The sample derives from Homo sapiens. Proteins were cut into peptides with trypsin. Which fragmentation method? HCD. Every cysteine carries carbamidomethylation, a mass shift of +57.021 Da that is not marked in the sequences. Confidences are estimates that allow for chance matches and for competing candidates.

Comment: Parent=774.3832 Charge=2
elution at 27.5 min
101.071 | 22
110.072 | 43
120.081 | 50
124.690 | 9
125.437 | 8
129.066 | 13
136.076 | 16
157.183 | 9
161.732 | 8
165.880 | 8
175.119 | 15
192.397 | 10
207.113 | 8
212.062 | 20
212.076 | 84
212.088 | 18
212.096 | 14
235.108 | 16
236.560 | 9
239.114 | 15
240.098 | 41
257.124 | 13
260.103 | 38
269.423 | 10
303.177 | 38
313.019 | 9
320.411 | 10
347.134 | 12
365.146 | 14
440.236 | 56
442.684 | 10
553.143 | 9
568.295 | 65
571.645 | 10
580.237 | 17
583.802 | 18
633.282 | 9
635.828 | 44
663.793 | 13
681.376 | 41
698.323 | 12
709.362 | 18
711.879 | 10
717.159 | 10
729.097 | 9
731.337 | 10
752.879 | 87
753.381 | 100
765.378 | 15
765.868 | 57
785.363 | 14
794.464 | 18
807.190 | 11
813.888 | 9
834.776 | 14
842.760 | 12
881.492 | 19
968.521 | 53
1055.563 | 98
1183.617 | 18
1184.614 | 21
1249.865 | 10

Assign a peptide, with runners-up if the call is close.
(+43.01)-SFSQSSSLIQHQR
Certainty: almost certain

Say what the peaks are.
* 1055.563 = y9
* 568.295 = y4
* 765.868 = parent-NH3++
* 440.236 = y3
* 968.521 = y8
* 120.081 = imm(F)
* 635.828 = y11++
* 110.072 = imm(H)
* 681.376 = y5
* 260.103 = b2-H2O
* 303.177 = y2
* 101.071 = imm(Q)
* 1184.614 = y10 isotope
* 881.492 = y7
* 794.464 = y6
* 583.802 = y10-NH3++
* 1183.617 = y10
* 709.362 = y12++
* 580.237 = b5
* 235.108 = internal FS
* 175.119 = y1
* 765.378 = parent-H2O++
* 365.146 = b3
* 347.134 = b3-H2O
* 207.113 = internal FS-CO

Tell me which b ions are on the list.
b3 and b5.